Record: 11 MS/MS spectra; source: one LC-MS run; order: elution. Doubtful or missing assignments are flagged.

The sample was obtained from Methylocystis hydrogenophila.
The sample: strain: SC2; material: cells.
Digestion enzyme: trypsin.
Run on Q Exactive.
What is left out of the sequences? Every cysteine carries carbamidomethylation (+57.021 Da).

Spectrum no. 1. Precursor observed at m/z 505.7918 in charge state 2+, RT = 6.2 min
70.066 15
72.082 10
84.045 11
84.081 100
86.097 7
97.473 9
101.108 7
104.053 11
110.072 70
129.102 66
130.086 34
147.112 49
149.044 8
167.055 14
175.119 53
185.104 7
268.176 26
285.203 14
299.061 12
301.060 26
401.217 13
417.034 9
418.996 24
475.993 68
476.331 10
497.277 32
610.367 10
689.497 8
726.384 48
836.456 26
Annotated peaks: 175.119 = y1 +R; 401.217 = y3 +PE; 726.384 = y6 +PVE; 285.203 = b2 +KR; 610.367 = b5 +PVE; 836.456 = b7 +PE; 268.176 = b2-17; 101.108 = a1; 497.277 = precursor-17(2+); 70.066 = immonium P; 72.082 = immonium V; 84.045 = immonium E-18; 84.081 = immonium K-17
Matches:
- KRPVEPER 45%

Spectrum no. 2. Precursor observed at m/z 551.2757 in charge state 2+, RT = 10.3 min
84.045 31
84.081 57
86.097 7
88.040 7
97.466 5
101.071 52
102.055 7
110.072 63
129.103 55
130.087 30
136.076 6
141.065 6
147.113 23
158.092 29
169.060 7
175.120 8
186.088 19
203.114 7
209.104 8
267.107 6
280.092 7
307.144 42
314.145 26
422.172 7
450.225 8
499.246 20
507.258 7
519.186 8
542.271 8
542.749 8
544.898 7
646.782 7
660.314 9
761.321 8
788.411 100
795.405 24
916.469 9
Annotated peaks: none
Matches: not identified

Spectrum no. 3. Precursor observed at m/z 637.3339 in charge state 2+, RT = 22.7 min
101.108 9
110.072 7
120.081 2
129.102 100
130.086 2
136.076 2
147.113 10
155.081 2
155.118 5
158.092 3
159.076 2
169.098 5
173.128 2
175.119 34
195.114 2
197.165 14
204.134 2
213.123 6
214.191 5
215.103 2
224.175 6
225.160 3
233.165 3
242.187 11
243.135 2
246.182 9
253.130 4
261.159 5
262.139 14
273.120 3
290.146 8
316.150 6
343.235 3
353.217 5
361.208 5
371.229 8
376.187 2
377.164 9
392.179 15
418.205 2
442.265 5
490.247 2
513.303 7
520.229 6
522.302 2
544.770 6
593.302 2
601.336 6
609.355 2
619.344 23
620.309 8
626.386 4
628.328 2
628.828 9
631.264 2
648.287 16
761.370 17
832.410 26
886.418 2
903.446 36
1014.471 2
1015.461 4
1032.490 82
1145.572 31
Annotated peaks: none
Matches: unidentified

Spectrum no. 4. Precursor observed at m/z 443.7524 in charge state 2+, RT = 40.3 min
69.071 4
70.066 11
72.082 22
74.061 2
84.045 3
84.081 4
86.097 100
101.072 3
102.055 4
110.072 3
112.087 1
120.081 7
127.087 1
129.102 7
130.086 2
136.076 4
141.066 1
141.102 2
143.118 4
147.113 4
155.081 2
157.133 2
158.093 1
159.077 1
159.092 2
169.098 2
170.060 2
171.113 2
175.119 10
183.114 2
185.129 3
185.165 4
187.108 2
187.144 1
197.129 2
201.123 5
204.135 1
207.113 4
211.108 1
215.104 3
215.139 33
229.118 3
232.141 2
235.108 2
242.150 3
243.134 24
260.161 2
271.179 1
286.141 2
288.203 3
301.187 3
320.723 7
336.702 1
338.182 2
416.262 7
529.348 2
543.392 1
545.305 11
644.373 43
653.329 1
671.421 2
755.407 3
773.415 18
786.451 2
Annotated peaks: 175.119 = y1 +R; 288.203 = y2 +L; 416.262 = y3 +Q; 545.305 = y4 +E; 644.373 = y5 +V; 773.415 = y6 +E; 243.134 = b2 +IE; 158.093 = y1-17; 271.179 = y2-17; 755.407 = y6-18; 215.139 = a2; 201.123 = EV-28 internal; 211.108 = EV-18 internal; 229.118 = EV internal; 242.150 = QL internal; 72.082 = immonium V; 84.045 = immonium E-18; 86.097 = immonium L/I; 101.072 = immonium Q; 102.055 = immonium E; 112.087 = immonium R-17
Matches:
- IEVEQLR 95%
Stretches of unproven order: none

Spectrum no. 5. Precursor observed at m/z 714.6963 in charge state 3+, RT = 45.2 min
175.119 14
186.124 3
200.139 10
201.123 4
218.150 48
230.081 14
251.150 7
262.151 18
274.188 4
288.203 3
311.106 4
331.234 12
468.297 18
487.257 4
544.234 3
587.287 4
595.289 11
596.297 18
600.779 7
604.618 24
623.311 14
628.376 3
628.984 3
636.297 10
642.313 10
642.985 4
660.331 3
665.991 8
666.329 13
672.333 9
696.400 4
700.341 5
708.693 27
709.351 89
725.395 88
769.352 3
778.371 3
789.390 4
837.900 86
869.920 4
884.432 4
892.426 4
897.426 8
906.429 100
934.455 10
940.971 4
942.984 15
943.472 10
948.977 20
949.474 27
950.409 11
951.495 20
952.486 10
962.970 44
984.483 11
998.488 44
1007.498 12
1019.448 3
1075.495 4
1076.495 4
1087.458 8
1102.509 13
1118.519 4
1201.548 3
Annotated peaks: 218.150 = y2 +AK; 331.234 = y3 +L; 468.297 = y4 +H; 596.297 = y10(2+); 709.351 = y12(2+) +PE; 942.984 = y16(2+); 628.984 = y16(3+); 725.395 = b7; 951.495 = b9 +PE; 837.900 = b15(2+); 906.429 = b16(2+) +H; 962.970 = b17(2+) +L; 998.488 = b18(2+) +A; 200.139 = y2-18; 201.123 = y2-17; 700.341 = y12-18(2+); 934.455 = b9-17; 897.426 = b16-18(2+); 708.693 = precursor-18(3+); 251.150 = HL internal
Matches:
- SGLPVRDPEYGTRMDHLAK 90%
Stretches of unproven order: S1-L3, P4-D7, P8-E9, Y10-D15

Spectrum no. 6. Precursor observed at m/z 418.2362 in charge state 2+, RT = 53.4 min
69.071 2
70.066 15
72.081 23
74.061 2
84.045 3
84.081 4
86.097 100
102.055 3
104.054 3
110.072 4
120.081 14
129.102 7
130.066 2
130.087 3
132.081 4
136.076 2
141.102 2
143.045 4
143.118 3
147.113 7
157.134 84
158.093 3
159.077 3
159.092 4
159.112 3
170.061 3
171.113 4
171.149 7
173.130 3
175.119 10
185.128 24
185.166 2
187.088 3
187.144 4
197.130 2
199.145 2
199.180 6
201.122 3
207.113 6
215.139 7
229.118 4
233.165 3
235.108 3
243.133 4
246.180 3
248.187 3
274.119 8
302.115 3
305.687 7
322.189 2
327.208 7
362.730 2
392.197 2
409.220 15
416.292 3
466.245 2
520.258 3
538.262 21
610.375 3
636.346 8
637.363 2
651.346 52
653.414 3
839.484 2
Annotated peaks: 175.119 = y1 +R; 322.189 = y2 +F; 409.220 = y3 +S; 538.262 = y4 +E; 651.346 = y5 +L; 185.128 = b2 +AI; 158.093 = y1-17; 392.197 = y3-17; 157.134 = a2; 207.113 = SF-28 internal; 215.139 = LE-28 internal; 235.108 = SF internal; 243.133 = LE internal; 84.045 = immonium E-18; 86.097 = immonium L/I; 102.055 = immonium E; 120.081 = immonium F
Matches:
- AILESFR 90%
Stretches of unproven order: A1-I2

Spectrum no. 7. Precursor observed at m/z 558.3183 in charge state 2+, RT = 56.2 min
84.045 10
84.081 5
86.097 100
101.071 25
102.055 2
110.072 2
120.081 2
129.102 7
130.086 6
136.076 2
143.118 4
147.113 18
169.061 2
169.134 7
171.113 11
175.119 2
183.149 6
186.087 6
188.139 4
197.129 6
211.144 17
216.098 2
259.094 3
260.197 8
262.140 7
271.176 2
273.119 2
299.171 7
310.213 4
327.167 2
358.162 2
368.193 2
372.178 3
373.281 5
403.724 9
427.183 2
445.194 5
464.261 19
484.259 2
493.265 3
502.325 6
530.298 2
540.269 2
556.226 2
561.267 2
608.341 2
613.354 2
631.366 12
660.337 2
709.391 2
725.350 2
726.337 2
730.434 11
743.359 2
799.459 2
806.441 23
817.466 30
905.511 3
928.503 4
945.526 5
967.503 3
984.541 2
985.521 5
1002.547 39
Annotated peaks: none
Matches: unidentified

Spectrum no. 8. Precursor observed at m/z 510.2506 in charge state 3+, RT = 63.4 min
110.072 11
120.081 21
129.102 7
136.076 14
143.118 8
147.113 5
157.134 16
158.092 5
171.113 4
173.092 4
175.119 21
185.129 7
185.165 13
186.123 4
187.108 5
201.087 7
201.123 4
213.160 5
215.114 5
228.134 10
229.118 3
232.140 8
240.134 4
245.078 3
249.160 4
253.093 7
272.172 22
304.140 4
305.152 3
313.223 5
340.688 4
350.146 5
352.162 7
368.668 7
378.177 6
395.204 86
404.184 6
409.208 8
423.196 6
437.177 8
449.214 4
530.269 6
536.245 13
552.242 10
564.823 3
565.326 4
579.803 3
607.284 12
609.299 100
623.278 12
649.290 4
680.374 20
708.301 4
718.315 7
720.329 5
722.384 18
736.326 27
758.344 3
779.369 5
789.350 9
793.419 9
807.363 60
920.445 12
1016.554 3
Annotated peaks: none
Matches: unidentified

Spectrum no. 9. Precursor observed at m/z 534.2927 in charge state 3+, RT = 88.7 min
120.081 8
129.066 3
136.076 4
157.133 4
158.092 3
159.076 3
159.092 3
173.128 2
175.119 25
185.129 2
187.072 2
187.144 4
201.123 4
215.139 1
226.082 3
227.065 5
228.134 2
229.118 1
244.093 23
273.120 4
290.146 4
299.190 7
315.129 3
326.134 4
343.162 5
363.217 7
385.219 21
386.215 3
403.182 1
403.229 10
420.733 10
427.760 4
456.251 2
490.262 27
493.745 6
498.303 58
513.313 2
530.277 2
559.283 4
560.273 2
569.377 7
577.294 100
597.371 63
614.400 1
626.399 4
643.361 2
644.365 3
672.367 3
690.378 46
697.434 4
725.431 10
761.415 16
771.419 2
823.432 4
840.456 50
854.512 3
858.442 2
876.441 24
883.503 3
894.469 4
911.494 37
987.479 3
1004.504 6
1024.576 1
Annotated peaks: none
Matches: not identified

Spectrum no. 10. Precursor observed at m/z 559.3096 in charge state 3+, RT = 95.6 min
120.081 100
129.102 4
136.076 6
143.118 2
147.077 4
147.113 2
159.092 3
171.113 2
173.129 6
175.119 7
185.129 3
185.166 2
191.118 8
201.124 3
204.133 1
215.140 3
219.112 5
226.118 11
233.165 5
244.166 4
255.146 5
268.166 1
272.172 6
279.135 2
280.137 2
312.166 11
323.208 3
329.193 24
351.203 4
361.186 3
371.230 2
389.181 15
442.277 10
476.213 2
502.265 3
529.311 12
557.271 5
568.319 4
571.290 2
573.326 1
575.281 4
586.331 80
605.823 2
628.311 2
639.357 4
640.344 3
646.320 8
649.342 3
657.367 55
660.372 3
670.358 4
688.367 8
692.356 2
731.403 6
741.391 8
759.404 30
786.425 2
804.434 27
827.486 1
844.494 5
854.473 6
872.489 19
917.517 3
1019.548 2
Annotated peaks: none
Matches: not identified

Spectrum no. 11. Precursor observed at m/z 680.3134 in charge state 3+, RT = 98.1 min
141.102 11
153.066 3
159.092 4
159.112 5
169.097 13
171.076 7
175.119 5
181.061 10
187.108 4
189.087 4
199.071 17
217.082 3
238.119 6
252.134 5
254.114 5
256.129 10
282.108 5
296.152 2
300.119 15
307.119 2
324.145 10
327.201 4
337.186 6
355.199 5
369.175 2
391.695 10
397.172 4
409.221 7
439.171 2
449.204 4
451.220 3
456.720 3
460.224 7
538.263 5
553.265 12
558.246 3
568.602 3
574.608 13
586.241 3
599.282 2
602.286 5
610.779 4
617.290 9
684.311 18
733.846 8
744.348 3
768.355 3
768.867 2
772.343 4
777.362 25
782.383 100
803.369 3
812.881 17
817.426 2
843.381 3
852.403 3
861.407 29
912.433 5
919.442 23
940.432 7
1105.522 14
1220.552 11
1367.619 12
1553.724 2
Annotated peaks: none
Matches: no peptide assigned